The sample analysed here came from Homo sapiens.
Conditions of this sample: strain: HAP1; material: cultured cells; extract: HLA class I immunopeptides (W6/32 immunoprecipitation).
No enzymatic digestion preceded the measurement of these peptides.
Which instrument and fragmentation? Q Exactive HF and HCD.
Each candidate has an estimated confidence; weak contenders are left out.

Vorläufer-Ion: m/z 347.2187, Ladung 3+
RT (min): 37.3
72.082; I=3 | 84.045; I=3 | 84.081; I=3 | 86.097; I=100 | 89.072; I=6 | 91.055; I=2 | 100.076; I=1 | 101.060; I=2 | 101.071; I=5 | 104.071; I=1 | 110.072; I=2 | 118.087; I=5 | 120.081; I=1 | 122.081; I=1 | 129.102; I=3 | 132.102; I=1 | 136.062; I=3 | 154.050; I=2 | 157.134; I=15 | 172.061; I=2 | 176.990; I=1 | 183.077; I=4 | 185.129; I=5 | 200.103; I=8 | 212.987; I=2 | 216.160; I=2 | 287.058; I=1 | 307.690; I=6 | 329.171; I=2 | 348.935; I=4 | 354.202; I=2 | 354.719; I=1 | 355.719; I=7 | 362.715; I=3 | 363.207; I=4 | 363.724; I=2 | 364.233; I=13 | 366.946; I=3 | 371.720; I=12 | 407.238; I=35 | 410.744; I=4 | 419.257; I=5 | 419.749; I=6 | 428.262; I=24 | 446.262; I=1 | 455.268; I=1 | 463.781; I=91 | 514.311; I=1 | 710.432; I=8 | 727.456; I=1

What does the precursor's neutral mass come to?
1038.634 Da = 3 × (m/z − 1.00728).

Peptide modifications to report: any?
Negative.

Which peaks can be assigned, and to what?
y1 +L at 132.10, y6 at 727.46, y6²⁺ at 364.23, y7²⁺ +Q at 428.26, y8²⁺ +A at 463.78, b2 +LA at 185.13, y4-NH3 at 514.31, y6-NH3 at 710.43, y6-NH3²⁺ at 355.72, y7-H2O²⁺ at 419.26, y7-NH3²⁺ at 419.75, y8-NH3²⁺ at 455.27, b8-NH3²⁺ at 446.26, a2 at 157.13, int(AQ) at 200.10, immonium V at 72.08, immonium Q-NH3 at 84.05, immonium L/I at 86.10, immonium Q at 101.07

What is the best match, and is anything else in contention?
LAQPVRRSL
P(correct): 0.99